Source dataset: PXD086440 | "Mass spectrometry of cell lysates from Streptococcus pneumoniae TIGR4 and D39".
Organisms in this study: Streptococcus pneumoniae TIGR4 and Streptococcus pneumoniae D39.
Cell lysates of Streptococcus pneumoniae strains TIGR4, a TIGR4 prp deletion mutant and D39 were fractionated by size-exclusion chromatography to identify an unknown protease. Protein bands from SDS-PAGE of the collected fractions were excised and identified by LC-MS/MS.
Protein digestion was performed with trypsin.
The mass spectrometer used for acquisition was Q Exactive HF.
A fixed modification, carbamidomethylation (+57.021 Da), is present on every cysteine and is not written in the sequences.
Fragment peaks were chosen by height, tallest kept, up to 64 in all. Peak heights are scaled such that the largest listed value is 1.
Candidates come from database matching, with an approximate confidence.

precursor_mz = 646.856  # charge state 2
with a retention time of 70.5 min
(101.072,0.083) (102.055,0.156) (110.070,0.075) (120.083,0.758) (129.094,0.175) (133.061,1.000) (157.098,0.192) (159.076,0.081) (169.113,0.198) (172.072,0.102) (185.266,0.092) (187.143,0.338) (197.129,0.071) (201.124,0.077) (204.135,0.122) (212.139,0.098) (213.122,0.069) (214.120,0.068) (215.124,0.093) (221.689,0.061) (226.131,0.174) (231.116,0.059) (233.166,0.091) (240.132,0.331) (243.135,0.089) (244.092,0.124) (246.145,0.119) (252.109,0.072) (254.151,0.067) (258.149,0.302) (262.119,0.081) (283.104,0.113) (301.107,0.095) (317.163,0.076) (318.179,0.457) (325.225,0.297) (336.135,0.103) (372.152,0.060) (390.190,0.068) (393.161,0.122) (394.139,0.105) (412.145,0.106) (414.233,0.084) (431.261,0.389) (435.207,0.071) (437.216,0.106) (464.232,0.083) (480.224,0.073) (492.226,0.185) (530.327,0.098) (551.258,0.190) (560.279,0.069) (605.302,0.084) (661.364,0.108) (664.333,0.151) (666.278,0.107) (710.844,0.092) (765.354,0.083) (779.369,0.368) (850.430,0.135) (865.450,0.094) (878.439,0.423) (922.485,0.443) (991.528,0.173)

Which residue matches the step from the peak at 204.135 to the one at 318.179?
Subtraction gives 114.044, which matches the residue mass of asparagine (N) (114.043).

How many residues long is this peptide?
It contains 13 residues.

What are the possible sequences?
VGTIGGFMVINGK
Certainty: 99%
Also possible: none

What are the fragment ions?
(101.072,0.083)[?] (102.055,0.156)[?] (110.070,0.075)[?] (120.083,0.758)[Imm-F] (129.094,0.175)[?] (133.061,1.000)[?] (157.098,0.192)[b(2)+] (159.076,0.081)[?] (169.113,0.198)[?] (172.072,0.102)[?] (185.266,0.092)[?] (187.143,0.338)[?] (197.129,0.071)[?] (201.124,0.077)[?] (204.135,0.122)[y(2)+] (212.139,0.098)[?] (213.122,0.069)[?] (214.120,0.068)[?] (215.124,0.093)[?] (221.689,0.061)[?] (226.131,0.174)[?] (231.116,0.059)[?] (233.166,0.091)[?] (240.132,0.331)[b(3)-H2O+] (243.135,0.089)[?] (244.092,0.124)[?] (246.145,0.119)[?] (252.109,0.072)[?] (254.151,0.067)[?] (258.149,0.302)[b(3)+] (262.119,0.081)[int GGF] (283.104,0.113)[?] (301.107,0.095)[?] (317.163,0.076)[?] (318.179,0.457)[y(3)+] (325.225,0.297)[?] (336.135,0.103)[?] (372.152,0.060)[?] (390.190,0.068)[?] (393.161,0.122)[int GGFM] (394.139,0.105)[?] (412.145,0.106)[?] (414.233,0.084)[y(4)-NH3+] (431.261,0.389)[y(4)+] (435.207,0.071)[int GFMV] (437.216,0.106)[?] (464.232,0.083)[?] (480.224,0.073)[?] (492.226,0.185)[?] (530.327,0.098)[y(5)+] (551.258,0.190)[?] (560.279,0.069)[?] (605.302,0.084)[?] (661.364,0.108)[y(6)+] (664.333,0.151)[?] (666.278,0.107)[?] (710.844,0.092)[?] (765.354,0.083)[?] (779.369,0.368)[?] (850.430,0.135)[?] (865.450,0.094)[y(8)+] (878.439,0.423)[?] (922.485,0.443)[y(9)+] (991.528,0.173)[?]